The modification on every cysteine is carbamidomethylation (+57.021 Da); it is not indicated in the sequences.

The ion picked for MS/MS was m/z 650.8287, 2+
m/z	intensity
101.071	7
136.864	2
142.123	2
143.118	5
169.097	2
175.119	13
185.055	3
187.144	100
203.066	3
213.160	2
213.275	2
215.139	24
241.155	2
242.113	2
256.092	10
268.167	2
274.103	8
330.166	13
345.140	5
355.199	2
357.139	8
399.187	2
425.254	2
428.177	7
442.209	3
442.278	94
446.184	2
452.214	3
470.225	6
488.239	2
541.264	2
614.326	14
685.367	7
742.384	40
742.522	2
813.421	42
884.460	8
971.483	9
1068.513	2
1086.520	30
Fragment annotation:
mz,ion
169.10,int(PA)
175.12,y1
185.06,int(DS-H2O)
187.14,a2
203.07,int(DS)
215.14,b2
256.09,int(DSA-H2O)
268.17,int(PAV)
274.10,int(DSA)
330.17,b3
345.14,int(DSAA)
399.19,b4-H2O
425.25,y4-NH3
442.28,y4
470.23,b5-H2O
488.24,b5
541.26,b6-H2O
614.33,y6
685.37,y7
742.38,y8
813.42,y9
884.46,y10
971.48,y11
1068.51,y12-H2O
1086.52,y12
Rank 1: TIDSAAGAGDPAVR, secure
Modified residues: none | Formula: C53H89N17O21 | Error: +0.7 ppm | Intensity explained: 90% | Bond coverage: 9 of 13 | Observed mass: 1299.643 Da | Order not fixed by the main ion series: T1-I2, G9-D10, P11-V13

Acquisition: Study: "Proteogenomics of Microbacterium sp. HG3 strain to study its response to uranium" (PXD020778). The sample was sourced from Microbacterium sp. Conditions of this sample: strain: HG3. The digesting enzyme was trypsin. What were the spectra measured on? Q Exactive HF.